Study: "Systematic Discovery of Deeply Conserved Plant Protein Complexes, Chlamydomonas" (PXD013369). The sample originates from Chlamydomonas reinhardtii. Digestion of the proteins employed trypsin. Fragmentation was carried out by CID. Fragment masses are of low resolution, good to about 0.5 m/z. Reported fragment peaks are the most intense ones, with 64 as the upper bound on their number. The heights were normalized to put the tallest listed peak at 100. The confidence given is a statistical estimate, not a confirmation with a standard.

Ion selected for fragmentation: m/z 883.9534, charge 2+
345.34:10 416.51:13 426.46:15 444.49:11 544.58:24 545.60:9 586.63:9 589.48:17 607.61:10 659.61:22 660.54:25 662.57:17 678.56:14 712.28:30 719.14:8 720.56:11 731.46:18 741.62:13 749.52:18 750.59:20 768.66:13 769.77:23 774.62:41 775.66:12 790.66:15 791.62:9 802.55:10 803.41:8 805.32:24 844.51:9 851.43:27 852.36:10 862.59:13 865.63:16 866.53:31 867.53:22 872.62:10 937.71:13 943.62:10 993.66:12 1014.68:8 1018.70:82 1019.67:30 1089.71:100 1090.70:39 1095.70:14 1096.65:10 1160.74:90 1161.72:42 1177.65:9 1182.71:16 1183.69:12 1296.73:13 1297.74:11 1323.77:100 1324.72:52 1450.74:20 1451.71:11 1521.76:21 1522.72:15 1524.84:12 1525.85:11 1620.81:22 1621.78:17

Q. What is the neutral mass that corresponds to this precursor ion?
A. 1765.892 Da. Working: subtract the proton mass 1.00728 from the m/z, then multiply by 2.

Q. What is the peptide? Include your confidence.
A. SAADVYAAMIDDKVAVK
ID confidence: almost certain

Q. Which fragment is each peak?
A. {"1089.71": "y10", "1323.77": "y12", "1160.74": "y11", "1018.70": "y9", "1324.72": "y12 13C", "1161.72": "y11 13C", "774.62": "y7", "1090.70": "y10 13C", "712.28": "y13 2+", "1019.67": "y9 13C", "660.54": "b7-H2O", "544.58": "y5", "805.32": "y15 2+", "769.77": "y14 2+", "1620.81": "b16", "659.61": "y6", "1521.76": "b15", "1450.74": "b14", "731.46": "b8-H2O", "749.52": "b8", "589.48": "b6-H2O", "662.57": "y12 2+", "1621.78": "b16 13C", "1522.72": "b15 13C", "426.46": "b5-H2O", "678.56": "b7", "862.59": "b9-H2O", "416.51": "y4", "993.66": "b10", "775.66": "y7 13C", "1451.71": "b14 13C", "444.49": "b5 or y8 2+", "607.61": "b6", "345.34": "b4"}

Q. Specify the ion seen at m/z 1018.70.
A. The ion at m/z 1018.70 is y9, corresponding to the last 9 residues (MIDDKVAVK), charge 1+.